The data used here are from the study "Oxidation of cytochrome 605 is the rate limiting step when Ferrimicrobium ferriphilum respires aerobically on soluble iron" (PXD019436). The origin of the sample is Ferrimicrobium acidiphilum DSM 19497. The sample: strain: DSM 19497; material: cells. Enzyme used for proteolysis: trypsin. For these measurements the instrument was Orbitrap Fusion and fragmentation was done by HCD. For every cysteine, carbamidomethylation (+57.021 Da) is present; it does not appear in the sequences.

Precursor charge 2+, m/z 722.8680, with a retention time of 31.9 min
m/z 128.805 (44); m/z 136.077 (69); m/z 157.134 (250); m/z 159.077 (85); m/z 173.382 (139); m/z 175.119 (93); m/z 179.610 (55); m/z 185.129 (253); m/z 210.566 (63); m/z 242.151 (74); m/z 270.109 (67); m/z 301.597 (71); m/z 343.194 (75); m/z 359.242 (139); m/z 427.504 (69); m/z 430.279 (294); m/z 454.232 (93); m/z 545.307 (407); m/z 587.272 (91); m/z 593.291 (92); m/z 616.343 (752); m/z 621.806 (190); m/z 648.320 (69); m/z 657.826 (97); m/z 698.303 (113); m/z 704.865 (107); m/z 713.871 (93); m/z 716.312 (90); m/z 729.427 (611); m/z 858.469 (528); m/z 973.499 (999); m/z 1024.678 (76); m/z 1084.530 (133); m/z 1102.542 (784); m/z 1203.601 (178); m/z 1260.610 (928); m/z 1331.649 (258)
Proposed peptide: LAGTEDELADAALR - 0.99
Formula: C60H101N17O24
Error: +0.6 ppm
Share of listed intensity explained: 86%
Observed mass: 1443.721 Da
Cleavage: one end was not made by the enzyme
Labelled peaks:
| m/z | ion |
|---|---|
| 157.134 | a2+ |
| 159.077 | internal GT |
| 175.119 | y1+ |
| 185.129 | b2+ |
| 242.151 | b3+ |
| 359.242 | y3+ |
| 430.279 | y4+ |
| 454.232 | b5-H2O+ |
| 545.307 | y5+ |
| 587.272 | b6+ |
| 593.291 | y11-H2O++ |
| 616.343 | y6+ |
| 621.806 | y12-H2O++ |
| 698.303 | b7-H2O+ |
| 713.871 | p-H2O++ |
| 716.312 | b7+ |
| 729.427 | y7+ |
| 858.469 | y8+ |
| 973.499 | y9+ |
| 1084.530 | y10-H2O+ |
| 1102.542 | y10+ |
| 1260.610 | y12+ |
| 1331.649 | y13+ |